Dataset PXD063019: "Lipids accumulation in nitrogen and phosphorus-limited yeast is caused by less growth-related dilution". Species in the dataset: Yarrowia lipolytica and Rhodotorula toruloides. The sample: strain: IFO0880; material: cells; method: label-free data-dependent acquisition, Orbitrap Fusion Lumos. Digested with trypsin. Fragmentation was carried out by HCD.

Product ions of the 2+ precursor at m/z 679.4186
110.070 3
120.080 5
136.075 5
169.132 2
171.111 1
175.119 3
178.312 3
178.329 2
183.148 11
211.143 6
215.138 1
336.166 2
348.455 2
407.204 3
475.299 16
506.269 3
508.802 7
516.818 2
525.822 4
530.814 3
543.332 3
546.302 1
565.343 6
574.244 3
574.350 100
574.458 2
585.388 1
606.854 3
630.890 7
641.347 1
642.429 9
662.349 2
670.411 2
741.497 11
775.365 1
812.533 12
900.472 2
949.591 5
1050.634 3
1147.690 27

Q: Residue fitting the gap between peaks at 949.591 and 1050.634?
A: Spacing 101.043 -> threonine (T), residue mass 101.048.

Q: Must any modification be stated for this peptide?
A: Modifications to report: none.

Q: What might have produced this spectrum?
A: PIPTHAVGLALLR (99%)

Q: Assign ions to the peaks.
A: [(175.119, "y1"), (642.429, "y6"), (741.497, "y7"), (812.533, "y8"), (949.591, "y9"), (475.299, "y9++"), (1050.634, "y10"), (525.822, "y10++"), (1147.690, "y11"), (574.350, "y11++"), (630.890, "y12++"), (211.143, "b2"), (546.302, "b5"), (516.818, "y10-H2O++"), (565.343, "y11-H2O++"), (183.148, "a2"), (670.411, "parent-H2O++"), (171.111, "int AV"), (336.166, "int PTH"), (407.204, "int PTHA"), (506.269, "int PTHAV"), (110.070, "immonium H")]

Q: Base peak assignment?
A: The peak at m/z 574.350 belongs to y11++, i.e. the last 11 residues (PTHAVGLALLR), charge 2+.

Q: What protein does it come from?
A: BY PROTMAP: gi|472587037|gb|EMS24536.1| pseudouridine synthase [Rhodosporidium toruloides NP11] (FGENESH: predicted gene_2.358, A0A0K3C8Y5, Rhodotorula toruloides), residues 459 to 471; it is shared, with other genes numbering 3.

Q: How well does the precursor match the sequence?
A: By calculation the m/z is 679.4194, which means an error of -1.1 ppm.